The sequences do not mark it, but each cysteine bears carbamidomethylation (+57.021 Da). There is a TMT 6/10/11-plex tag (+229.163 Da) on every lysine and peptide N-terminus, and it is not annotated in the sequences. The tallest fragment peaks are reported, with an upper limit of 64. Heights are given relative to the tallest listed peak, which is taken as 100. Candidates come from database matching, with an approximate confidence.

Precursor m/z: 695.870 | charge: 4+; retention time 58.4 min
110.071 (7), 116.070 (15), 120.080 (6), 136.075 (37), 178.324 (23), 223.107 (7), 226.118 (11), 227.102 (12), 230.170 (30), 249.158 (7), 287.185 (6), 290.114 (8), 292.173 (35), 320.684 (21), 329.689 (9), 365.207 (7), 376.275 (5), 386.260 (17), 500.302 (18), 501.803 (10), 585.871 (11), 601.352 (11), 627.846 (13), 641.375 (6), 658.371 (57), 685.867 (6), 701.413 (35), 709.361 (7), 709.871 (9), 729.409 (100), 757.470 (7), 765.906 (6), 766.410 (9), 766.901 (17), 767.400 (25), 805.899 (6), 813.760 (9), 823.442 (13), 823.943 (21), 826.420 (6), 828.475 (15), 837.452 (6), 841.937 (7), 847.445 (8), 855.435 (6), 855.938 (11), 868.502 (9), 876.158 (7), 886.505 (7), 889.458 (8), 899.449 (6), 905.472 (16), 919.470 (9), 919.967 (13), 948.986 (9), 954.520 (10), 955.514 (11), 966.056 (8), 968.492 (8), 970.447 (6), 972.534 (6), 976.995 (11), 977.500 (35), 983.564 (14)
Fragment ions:
y1+ +P 116.070
y5+ 757.470
y6+ +E 886.505
y7+ +P 983.564
y9++ +RD 627.846
y11++ +YD 766.901
y12++ +I 823.442
y15++ +GSY 976.995
b2+ +GV 386.260
b3+ +N 500.302
b4+ +T 601.352
b5+ +G 658.371
b6+ +A 729.409
b7+ +V 828.475
b9+ +GS 972.534
b14++ 841.937
b15++ +D 899.449
y2-H2O+ 226.118
y2-NH3+ 227.102
y6-H2O+ 868.502
y15-NH3++ 968.492
b9-H2O+ 954.520
b9-NH3+ 955.514
a6+ 701.413
Imm-Y 136.075
intact tag 230.170
y11++ iso1 767.400
y12++ iso1 823.943
Best candidate: GVNTGAVGSYIYDRDPEGKVQP (99%)
Modifications: only the fixed ones
Monoisotopic mass: 2779.4547 Da
Explained intensity: 60%
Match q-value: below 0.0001
Protein: Cysteine-rich protein 2 (CRIP2, P52943)
Precursor neutral mass: 2779.451 Da

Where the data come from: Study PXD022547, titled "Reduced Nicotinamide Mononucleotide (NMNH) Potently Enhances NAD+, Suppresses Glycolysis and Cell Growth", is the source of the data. Sample organism: Homo sapiens. Conditions of this sample: material: cultured cells. Proteolysis: trypsin. Setup: Orbitrap Fusion Lumos, HCD.